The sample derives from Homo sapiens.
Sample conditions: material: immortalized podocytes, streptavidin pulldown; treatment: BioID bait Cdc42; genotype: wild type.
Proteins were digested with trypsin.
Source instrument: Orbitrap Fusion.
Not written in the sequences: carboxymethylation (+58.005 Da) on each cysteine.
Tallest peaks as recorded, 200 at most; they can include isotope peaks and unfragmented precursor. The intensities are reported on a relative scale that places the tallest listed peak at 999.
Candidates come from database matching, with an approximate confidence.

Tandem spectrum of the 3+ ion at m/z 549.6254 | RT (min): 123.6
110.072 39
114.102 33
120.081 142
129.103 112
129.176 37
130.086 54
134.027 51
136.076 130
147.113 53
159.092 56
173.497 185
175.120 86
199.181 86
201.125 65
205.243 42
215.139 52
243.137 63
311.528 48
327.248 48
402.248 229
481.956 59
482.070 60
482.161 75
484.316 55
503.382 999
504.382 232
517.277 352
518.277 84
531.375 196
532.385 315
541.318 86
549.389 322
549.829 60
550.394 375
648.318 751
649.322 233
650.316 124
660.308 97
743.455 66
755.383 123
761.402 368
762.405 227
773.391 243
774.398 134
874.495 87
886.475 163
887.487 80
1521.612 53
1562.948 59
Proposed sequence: CQKLELLLMDNLR
Reliability: very high
Modifications: only the fixed ones
Molecular formula: C70H123N19O22S2
Monoisotopic mass: 1645.8531 Da
Precursor mass error: +0.7 ppm
Explained intensity: 44%
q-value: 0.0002
Protein match: Integrin alpha-3 (ITGA3, P26006)
Position in protein: 550-562
Observed mass: 1645.854 Da
Residues whose order the peaks leave open: C1-E5, N11-L12
Assigned peaks:
134.03 a1
175.12 y1
215.14 internal LE-28
243.14 internal LE
402.25 y3
484.32 internal KLEL
517.28 y4
518.28 y4 iso1
648.32 y5
649.32 y5 iso1
660.31 b5
755.38 b6-18
761.40 y6
762.41 y6 iso1
773.39 b6
774.40 b6 iso1
874.50 y7
886.48 b7